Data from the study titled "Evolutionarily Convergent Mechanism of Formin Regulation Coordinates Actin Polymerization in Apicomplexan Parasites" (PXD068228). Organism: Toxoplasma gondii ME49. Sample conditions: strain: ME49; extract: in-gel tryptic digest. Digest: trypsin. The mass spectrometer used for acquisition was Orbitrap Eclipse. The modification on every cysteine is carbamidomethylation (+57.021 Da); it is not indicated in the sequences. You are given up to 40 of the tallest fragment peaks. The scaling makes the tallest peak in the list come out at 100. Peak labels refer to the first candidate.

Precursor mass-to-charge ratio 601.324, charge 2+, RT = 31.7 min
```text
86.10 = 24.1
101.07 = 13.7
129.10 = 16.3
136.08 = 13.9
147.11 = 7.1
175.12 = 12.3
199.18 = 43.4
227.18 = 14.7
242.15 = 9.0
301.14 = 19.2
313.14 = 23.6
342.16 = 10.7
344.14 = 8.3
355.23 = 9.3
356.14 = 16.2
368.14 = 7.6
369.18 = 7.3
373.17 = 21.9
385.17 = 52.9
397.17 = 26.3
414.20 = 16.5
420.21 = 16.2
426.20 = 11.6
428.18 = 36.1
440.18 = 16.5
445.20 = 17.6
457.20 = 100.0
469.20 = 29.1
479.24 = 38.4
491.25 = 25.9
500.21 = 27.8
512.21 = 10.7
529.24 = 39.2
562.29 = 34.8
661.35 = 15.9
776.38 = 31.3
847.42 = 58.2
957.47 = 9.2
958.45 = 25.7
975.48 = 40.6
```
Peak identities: y1 at 147.11 | y4 at 420.21 | y5 at 491.25 | y6 at 562.29 | y7 at 661.35 | y8 at 776.38 | y9 at 847.42 | y10 at 975.48 | b2 at 227.18 | b3 at 355.23 | y1-H2O at 129.10 | y10-H2O at 957.47 | y10-NH3 at 958.45 | y10-H2O²⁺ at 479.24 | a2 at 199.18 | internal LQ at 242.15 | internal QADV at 414.20 | immonium L/I at 86.10 | immonium Q at 101.07
Best candidate: LLQADVAAGSEK (confidence 0.99)
Mods: none; Elemental formula: C51H88N14O19; Calculated monoisotopic mass: 1200.6350 Da; Explained intensity: 47%; Cleavages seen: 8 of 11; Order not shown by the fragments: G9-E11